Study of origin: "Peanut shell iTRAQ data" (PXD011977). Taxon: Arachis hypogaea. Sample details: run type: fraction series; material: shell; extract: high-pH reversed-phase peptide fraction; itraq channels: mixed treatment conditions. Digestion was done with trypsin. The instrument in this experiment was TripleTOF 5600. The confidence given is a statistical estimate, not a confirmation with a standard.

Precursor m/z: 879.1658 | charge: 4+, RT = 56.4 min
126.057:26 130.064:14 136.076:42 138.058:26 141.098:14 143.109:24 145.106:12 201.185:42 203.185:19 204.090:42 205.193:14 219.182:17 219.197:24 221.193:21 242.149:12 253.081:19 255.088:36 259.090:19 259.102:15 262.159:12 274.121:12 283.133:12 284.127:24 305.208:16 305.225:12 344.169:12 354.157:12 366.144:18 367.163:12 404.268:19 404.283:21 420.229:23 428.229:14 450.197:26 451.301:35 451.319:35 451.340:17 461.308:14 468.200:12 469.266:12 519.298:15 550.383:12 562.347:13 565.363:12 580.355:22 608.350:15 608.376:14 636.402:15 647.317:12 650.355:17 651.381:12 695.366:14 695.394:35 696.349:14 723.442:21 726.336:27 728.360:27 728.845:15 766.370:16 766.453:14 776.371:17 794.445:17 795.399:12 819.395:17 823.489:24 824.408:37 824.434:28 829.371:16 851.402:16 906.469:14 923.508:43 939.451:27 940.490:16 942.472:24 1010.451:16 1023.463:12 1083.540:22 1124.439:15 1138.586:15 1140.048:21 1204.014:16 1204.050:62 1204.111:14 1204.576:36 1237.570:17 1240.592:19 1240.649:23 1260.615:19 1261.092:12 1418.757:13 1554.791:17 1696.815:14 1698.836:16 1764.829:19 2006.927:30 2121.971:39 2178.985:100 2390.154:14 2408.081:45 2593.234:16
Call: [iTRAQ8plex]-DVMDEDDLIERELEDGVELAVEDEK[iTRAQ8plex]
Certainty: 99%
Elemental formula: C134[13C]14H241N35[15N]2O58S | Calculated monoisotopic mass: 3512.7177 Da | Error: -23.8 ppm | Matched intensity: 25% | Bond coverage: 15 of 24 | Protein: B-like cyclin (Ahy_A04g020309, A0A445DHE7) | Position in protein: 484-508 | Taxon: Arachis hypogaea | Observed mass: 3512.634 Da
Annotated peaks:
| m/z | ion |
|---|---|
| 451.319 | y1 |
| 519.298 | b2 |
| 562.347 | y2-H2O |
| 580.355 | y2 |
| 650.355 | b3 |
| 695.394 | y3 |
| 824.434 | y4 |
| 906.469 | y5-NH3 |
| 923.508 | y5 |
| 939.451 | b13^2 |
| 1204.050 | b18^2 |
| 1237.570 | b8 |
| 1260.615 | b19^2 |
| 1764.829 | b12 |
| 2006.927 | b14 |
| 2121.971 | b15 |
| 2178.985 | b16 |